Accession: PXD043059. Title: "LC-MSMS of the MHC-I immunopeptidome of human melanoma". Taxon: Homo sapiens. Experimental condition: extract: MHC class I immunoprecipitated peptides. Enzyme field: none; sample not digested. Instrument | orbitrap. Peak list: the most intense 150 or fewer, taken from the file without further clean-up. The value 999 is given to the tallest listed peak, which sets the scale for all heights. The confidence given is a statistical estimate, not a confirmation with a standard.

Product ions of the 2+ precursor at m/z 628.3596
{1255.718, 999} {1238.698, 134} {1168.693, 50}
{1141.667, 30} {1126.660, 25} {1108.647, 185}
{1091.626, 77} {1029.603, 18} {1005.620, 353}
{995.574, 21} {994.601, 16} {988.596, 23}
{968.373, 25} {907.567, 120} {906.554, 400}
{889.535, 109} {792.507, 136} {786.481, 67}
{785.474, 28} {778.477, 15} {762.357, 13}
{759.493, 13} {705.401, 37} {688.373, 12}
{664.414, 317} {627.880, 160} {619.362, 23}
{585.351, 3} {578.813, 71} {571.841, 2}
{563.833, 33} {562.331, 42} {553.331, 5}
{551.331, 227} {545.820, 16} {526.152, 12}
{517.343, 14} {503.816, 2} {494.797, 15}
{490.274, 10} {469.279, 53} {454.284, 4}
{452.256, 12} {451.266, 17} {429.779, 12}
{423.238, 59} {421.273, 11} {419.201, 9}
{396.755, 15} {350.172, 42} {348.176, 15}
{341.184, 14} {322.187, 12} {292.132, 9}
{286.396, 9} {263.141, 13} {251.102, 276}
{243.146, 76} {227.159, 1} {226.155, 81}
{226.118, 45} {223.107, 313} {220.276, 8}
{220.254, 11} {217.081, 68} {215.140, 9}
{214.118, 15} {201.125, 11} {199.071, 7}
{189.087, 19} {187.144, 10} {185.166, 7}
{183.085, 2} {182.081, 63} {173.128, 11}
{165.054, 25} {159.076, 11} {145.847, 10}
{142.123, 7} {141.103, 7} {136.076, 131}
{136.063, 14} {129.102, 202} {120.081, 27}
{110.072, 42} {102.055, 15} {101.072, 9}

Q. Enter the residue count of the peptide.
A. 10 amino acid residues.

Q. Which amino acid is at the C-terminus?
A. That is phenylalanine (F).

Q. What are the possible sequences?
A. SYVNKIKTRF
P(correct): 0.99

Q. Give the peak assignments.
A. 1255.718 prec; 906.554 y(7); 1005.620 y(8); 664.414 y(5); 223.107 a(2); 251.102 b(2); 551.331 y(4); 792.507 y(6); 136.076 imm. Y; 889.535 y(7)-NH3; 243.146 internal-NK; 423.238 y(3); 1168.693 y(9); 350.172 b(3); 705.401 b(6); 120.081 imm. F; 619.362 prec-H2O++; 988.596 y(8)-NH3; 545.820 b(9)++; 214.118 internal-VN; 494.797 y(8)-NH3++; 396.755 y(6)++; 263.141 internal-YV; 322.187 y(2); 688.373 b(6)-NH3

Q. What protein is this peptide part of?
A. Paired amphipathic helix protein Sin3b (SIN3B, O75182), residues 167 to 176.